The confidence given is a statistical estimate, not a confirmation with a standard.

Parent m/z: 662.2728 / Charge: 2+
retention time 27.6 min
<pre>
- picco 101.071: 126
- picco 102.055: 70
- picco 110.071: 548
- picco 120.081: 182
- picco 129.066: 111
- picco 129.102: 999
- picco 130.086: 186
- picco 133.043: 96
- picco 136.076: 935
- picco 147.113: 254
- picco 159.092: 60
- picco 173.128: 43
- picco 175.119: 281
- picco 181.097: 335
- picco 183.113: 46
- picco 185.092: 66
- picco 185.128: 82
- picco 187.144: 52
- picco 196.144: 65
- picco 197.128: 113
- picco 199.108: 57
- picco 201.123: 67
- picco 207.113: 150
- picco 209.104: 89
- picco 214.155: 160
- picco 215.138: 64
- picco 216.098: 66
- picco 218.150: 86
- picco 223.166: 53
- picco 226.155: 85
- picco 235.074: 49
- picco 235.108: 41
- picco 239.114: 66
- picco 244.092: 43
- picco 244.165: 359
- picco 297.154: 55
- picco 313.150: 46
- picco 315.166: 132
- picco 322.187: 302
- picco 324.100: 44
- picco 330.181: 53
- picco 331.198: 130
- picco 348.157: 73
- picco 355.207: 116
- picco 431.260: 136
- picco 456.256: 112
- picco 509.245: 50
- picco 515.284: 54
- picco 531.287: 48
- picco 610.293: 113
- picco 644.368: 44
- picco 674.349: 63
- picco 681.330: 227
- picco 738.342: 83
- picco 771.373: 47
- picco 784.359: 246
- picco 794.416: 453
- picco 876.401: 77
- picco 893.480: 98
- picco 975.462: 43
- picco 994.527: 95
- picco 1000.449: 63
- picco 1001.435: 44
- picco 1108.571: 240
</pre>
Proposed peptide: YC[Carbamidomethyl]DNWETHAK - 99%
Mods: carbamidomethylation on C2
Calculated mass: 1322.5350 Da
Precursor mass error: -3.0 ppm
Intensity explained: 39%
Backbone bonds with an ion: 6 of 9
Protein: NADH dehydrogenase [ubiquinone] 1 beta subcomplex subunit 6 (G4VSL8)
Taxon: Schistosoma mansoni
Precursor neutral mass: 1322.531 Da
Order not fixed by the main ion series: Y1-C2, D3-N4, W5-E6
Fragment assignments:
<pre>
- picco 101.071: 126 ?
- picco 102.055: 70 imm E
- picco 110.071: 548 imm H
- picco 120.081: 182 ?
- picco 129.066: 111 ?
- picco 129.102: 999 y1-H2O
- picco 130.086: 186 y1-NH3
- picco 133.043: 96 imm C(cam)
- picco 136.076: 935 imm Y
- picco 147.113: 254 y1
- picco 159.092: 60 imm W
- picco 173.128: 43 ?
- picco 175.119: 281 ?
- picco 181.097: 335 ?
- picco 183.113: 46 ?
- picco 185.092: 66 ?
- picco 185.128: 82 ?
- picco 187.144: 52 ?
- picco 196.144: 65 ?
- picco 197.128: 113 ?
- picco 199.108: 57 ?
- picco 201.123: 67 y2-NH3
- picco 207.113: 150 ?
- picco 209.104: 89 ?
- picco 214.155: 160 ?
- picco 215.138: 64 ?
- picco 216.098: 66 ?
- picco 218.150: 86 y2
- picco 223.166: 53 ?
- picco 226.155: 85 ?
- picco 235.074: 49 ?
- picco 235.108: 41 ?
- picco 239.114: 66 ?
- picco 244.092: 43 ?
- picco 244.165: 359 ?
- picco 297.154: 55 ?
- picco 313.150: 46 ?
- picco 315.166: 132 ?
- picco 322.187: 302 ?
- picco 324.100: 44 b2
- picco 330.181: 53 ?
- picco 331.198: 130 ?
- picco 348.157: 73 ?
- picco 355.207: 116 y3
- picco 431.260: 136 ?
- picco 456.256: 112 y4
- picco 509.245: 50 ?
- picco 515.284: 54 ?
- picco 531.287: 48 ?
- picco 610.293: 113 ?
- picco 644.368: 44 ?
- picco 674.349: 63 ?
- picco 681.330: 227 ?
- picco 738.342: 83 ?
- picco 771.373: 47 y6
- picco 784.359: 246 ?
- picco 794.416: 453 ?
- picco 876.401: 77 ?
- picco 893.480: 98 ?
- picco 975.462: 43 ?
- picco 994.527: 95 ?
- picco 1000.449: 63 y8
- picco 1001.435: 44 ?
- picco 1108.571: 240 ?
</pre>
Apparently also in the isolation window: SKNTVLATGGYGR, charge 2, m/z 662.35; its peaks: 175.119 y1; 509.245 y5; 610.293 y6; 681.330 y7; 794.416 y8; 893.480 y9; 994.527 y10; 1108.571 y11

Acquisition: The specimen is from Schistosoma mansoni. Conditions of this sample: material: male posterior third (back end); time: adult, 45 days after mouse infection; sex: male. Peptides were produced with trypsin as the protease.